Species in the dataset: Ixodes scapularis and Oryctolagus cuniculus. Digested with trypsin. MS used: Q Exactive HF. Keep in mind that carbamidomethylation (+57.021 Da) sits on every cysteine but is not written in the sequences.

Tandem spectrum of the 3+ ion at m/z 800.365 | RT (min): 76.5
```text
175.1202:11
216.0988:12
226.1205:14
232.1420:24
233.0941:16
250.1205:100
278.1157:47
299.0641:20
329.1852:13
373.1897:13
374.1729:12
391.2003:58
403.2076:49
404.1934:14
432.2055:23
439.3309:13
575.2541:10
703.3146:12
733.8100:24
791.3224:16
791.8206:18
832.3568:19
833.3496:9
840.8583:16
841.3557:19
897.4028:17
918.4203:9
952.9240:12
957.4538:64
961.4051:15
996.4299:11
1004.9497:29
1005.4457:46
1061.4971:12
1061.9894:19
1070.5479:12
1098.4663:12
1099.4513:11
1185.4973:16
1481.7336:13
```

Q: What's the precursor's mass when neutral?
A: By the relation M = (m/z − 1.00728) × 3, M is 2398.073 Da.

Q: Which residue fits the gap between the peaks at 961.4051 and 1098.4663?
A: The match is histidine (H): gap 137.0612, residue mass 137.0589.

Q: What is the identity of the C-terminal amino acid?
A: Arginine, written R.

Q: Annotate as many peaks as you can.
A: 175.1202 (y1), 232.1420 (y2), 403.2076 (y4), 575.2541 (y6), 703.3146 (y7), 832.3568 (y8), 961.4051 (y9), 1098.4663 (y10), 1185.4973 (y11), 733.8100 (y14++), 791.3224 (y15++), 840.8583 (y16++), 897.4028 (y17++), 1004.9497 (y19++), 1061.4971 (y20++), 278.1157 (b2), 391.2003 (b3), 952.9240 (y18-NH3++), 996.4299 (y19-NH3++), 373.1897 (b3-H2O), 374.1729 (b3-NH3), 250.1205 (a2), 216.0988 (internal SQ), 329.1852 (internal LSQ), 791.8206 (y15++ M+1), 841.3557 (y16++ M+1), 1005.4457 (y19++ M+1), 1061.9894 (y20++ M+1)

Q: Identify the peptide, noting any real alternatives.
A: NYLSQLVDGSHSHEEQGDGNGR
Confidence in the match: 0.99

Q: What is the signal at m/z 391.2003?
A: The annotation at m/z 391.2003 is b3, which stands for the first 3 residues (NYL), charge 1+.

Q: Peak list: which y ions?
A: y1, y2, y4, y6, y7, y8, y9, y10, y11, y14, y15, y16, y17, y19 and y20.